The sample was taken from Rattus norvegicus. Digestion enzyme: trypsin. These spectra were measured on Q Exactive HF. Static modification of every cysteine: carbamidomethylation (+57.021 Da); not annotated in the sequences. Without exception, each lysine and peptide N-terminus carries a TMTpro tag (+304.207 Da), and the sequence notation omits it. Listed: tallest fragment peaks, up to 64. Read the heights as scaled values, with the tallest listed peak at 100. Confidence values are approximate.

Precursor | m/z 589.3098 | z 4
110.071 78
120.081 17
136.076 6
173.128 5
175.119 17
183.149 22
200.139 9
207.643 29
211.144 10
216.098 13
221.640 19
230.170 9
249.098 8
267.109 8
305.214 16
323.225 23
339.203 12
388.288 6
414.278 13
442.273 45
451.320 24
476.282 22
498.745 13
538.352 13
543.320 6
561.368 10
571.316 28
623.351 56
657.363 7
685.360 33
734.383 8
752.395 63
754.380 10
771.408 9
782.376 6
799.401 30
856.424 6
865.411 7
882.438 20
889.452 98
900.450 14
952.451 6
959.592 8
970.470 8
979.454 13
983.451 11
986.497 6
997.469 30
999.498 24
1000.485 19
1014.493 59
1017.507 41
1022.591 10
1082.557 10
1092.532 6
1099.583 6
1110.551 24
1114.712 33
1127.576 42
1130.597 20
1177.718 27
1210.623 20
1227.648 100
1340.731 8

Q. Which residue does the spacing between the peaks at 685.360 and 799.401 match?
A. gap=114.041; residue=asparagine (N); residue mass=114.043

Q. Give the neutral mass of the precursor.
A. 2353.210 Da, from (m/z − 1.00728) × 4.

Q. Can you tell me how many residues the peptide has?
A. It contains 17 residues.

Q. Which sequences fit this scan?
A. HENNTNLPIQHEFSLTR, probability 99%

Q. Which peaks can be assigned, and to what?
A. 175.119 y1, 476.282 y4, 623.351 y5, 752.395 y6, 889.452 y7, 1017.507 y8, 1130.597 y9, 1227.648 y10, 1340.731 y11, 442.273 b1, 221.640 b1++, 571.316 b2, 685.360 b3, 799.401 b4, 900.450 b5, 1014.493 b6, 1127.576 b7, 734.383 y6-H2O, 999.498 y8-H2O, 1000.485 y8-NH3, 1210.623 y10-NH3, 782.376 b4-NH3, 882.438 b5-H2O, 997.469 b6-NH3, 498.745 b6-H2O++, 1110.551 b7-NH3, 414.278 a1, 543.320 a2, 657.363 a3, 771.408 a4, 986.497 a6, 1099.583 a7, 183.149 internal LP-CO, 211.144 internal LP, 216.098 internal NT, 249.098 internal HE-H2O, 267.109 internal HE, 339.203 internal PIQ, 110.071 imm(H), 120.081 imm(F), 305.214 cleaved tag